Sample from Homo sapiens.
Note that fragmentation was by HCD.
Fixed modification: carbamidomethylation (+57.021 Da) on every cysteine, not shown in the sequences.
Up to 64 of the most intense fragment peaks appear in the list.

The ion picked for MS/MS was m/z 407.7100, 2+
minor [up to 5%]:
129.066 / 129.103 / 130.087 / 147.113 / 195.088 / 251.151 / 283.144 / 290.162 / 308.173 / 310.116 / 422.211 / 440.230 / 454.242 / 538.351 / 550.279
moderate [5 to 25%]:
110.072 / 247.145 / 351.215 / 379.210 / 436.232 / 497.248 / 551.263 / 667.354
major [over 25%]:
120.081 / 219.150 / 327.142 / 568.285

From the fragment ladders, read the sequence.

The precursor has m/z 407.7100 and charge 2+, which gives a neutral mass of 813.405 Da.

y ladder from the C-terminus, baseline water + proton = 19.018:
y(n) 327.142: +308.124 = unidentified residues
y(n) 440.230: +113.088 = L/I
y(n) 497.248: +57.018 = G
y(n) 568.285: +71.037 = A
y(n) 667.354: +99.069 = V
Last y -> MH+ (whole peptide): 147.06 = F

These steps get as far as FVAGL{308.124}, leaving the gaps open. Leu and Ile weigh the same, so both are written L.

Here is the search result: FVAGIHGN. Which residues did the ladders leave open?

HGN weighs 308.123, for the gap of 308.124.
Peptide mass: 813.413 Da (calculated).

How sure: 0.90
Assigned peaks: 327.142 is y3, 440.230 is y4, 497.248 is y5, 568.285 is y6, 667.354 is y7, 247.145 is b2, 310.116 is y3-NH3, 551.263 is y6-NH3, 219.150 is a2, 129.066 is internal AG, 195.088 is internal HG, 251.151 is internal IH, 308.173 is internal GIH, 379.210 is internal AGIH, 110.072 is imm(H), 120.081 is imm(F)